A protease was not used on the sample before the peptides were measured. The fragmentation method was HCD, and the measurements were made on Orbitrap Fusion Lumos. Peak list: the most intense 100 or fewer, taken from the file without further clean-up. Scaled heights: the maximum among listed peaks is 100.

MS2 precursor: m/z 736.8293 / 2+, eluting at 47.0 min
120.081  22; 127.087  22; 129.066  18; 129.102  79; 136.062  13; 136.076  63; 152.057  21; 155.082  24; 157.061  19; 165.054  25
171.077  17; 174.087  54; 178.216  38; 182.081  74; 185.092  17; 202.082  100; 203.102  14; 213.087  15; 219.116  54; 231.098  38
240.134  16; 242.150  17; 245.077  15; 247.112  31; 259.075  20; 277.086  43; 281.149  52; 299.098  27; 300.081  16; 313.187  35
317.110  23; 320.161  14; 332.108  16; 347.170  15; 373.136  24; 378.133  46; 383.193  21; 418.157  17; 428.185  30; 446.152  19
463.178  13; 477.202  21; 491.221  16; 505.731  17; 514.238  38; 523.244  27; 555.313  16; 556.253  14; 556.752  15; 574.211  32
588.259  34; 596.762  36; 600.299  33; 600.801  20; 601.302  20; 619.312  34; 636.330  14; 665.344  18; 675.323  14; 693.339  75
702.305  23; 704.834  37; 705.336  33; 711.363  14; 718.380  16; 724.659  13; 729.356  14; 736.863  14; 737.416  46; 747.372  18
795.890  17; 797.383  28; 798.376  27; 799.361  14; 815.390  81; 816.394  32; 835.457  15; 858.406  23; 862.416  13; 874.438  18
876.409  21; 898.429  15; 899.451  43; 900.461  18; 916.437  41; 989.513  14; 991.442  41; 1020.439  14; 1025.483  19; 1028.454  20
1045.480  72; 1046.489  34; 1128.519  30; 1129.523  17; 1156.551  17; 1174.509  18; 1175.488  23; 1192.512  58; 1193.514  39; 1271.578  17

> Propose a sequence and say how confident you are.
NSDEQKITEM[Oxidation]VY
Estimated confidence: 0.99

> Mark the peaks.
136.076 (Imm-Y), 174.087 (a(2)), 182.081 (y(1)), 202.082 (b(2)), 203.102 (int(TE-CO)), 213.087 (int(TE-H2O)), 219.116 (int(M[Oxidation]V-CO)), 231.098 (int(TE)), 245.077 (int(DE)), 247.112 (int(M[Oxidation]V)), 259.075 (int(EM[Oxidation]-H2O)), 277.086 (int(EM[Oxidation])), 281.149 (y(2)), 299.098 (b(3)-H2O), 300.081 (b(3)-NH3), 317.110 (b(3)), 332.108 (int(SDE)), 373.136 (int(DEQ)), 378.133 (int(TEM[Oxidation])), 418.157 (a(4)), 428.185 (y(3)), 446.152 (b(4)), 477.202 (int(TEM[Oxidation]V)), 491.221 (int(ITEM[Oxidation])), 514.238 (b(9)-H2O++), 523.244 (b(9)++), 574.211 (b(5)), 596.762 (b(10)++), 702.305 (b(6)), 704.834 (precursor-CH4SO++), 705.336 (precursor-CH4SO++ iso1), 797.383 (b(7)-H2O), 815.390 (b(7)), 816.394 (b(7) iso1), 835.457 (y(7)-CH4SO), 898.429 (b(8)-H2O), 899.451 (y(7)), 900.461 (y(7) iso1), 916.437 (b(8)), 1028.454 (b(9)-NH3), 1045.480 (b(9)), 1046.489 (b(9) iso1), 1128.519 (b(10)-CH4SO), 1129.523 (b(10)-CH4SO iso1), 1156.551 (y(9)), 1174.509 (b(10)-H2O), 1175.488 (b(10)-NH3), 1192.512 (b(10)), 1193.514 (b(10) iso1), 1271.578 (y(10))

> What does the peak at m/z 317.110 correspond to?
The annotation at m/z 317.110 is b(3), which stands for the first 3 residues (NSD), charge 1+.

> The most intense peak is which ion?
That peak, m/z 202.082, is b(2): the first 2 residues (NS), charge 1+.